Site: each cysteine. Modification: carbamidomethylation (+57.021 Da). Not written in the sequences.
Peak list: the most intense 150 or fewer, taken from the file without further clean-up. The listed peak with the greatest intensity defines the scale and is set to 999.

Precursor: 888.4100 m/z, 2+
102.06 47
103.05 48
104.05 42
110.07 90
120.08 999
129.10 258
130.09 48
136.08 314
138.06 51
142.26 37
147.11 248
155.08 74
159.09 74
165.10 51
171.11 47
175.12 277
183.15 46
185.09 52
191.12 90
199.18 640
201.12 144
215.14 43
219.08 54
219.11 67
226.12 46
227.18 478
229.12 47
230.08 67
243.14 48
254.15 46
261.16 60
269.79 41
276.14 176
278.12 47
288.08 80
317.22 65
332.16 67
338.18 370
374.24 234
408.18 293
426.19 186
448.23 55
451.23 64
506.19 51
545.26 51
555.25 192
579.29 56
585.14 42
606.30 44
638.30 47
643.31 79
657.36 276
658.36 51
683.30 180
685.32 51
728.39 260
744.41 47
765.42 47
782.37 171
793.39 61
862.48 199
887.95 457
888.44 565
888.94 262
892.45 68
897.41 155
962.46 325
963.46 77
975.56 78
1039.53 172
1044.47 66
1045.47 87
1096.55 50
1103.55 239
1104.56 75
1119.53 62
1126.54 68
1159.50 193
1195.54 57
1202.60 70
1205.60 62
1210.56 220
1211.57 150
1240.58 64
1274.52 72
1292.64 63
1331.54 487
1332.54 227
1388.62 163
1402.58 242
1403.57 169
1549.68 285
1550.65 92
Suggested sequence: LIFAGDDFDVTEDYR (90%)
Precursor mass error: +0.3 ppm
Bonds covered: 11 of 14
Source protein: Ribosome production factor 2 homolog (RPF2, Q9H7B2)
Order taken from the database: T11-D13
Peak annotations:
immonium F	120.08
a2	199.18
y11	1331.54
b2	227.18
y2	338.18
immonium Y	136.08
y1	175.12
y12	1402.58
b3	374.24
y11 isotope	1332.54
y9	1159.50
y5	683.30
int FAG	276.14
y6	782.37
y12 isotope	1403.57
y7	897.41
int VT	201.12
int FA-CO	191.12
int GDD	288.08
y10	1274.52
int FA	219.11
y8	1044.47
int IF	261.16
immonium E	102.06

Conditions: Sample: Homo sapiens. Sample conditions: strain: HMEC; material: cell line. Spectra were acquired by HCD fragmentation.